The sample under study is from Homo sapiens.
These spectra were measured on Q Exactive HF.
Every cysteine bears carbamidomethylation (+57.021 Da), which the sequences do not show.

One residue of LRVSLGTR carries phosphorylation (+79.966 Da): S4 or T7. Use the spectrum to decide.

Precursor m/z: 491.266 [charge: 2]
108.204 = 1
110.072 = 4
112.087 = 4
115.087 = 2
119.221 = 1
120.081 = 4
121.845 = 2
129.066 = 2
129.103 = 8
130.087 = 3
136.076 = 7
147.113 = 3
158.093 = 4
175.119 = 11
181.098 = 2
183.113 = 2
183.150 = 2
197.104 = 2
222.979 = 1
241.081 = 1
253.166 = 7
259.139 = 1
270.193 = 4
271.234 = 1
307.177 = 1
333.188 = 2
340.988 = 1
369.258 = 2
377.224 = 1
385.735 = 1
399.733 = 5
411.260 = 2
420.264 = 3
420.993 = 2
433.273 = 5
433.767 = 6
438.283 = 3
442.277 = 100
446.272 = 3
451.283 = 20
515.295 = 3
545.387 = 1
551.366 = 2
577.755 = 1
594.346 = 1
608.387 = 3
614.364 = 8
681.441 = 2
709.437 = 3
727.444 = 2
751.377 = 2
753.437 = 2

site: S4 | peptide: LRVS(+79.97)LGTR. Putting the modification on S4 matches y(3) at 333.188 and y(4) at 446.272; putting it on T7 does not.

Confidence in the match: secure
Matched peaks: 112.087 = immonium R-NH3, 158.093 = y(1)-NH3, 175.119 = y(1), 253.166 = b(2)-NH3, 259.139 = y(2)-NH3, 270.193 = b(2), 333.188 = y(3), 369.258 = b(3), 385.735 = y(7)-H3PO4^2, 438.283 = b(4)-H3PO4, 442.277 = parent-H3PO4^2, 446.272 = y(4), 515.295 = y(5)-H3PO4, 551.366 = b(5)-H3PO4, 608.387 = b(6)-H3PO4, 614.364 = y(6)-H3PO4, 709.437 = b(7)-H3PO4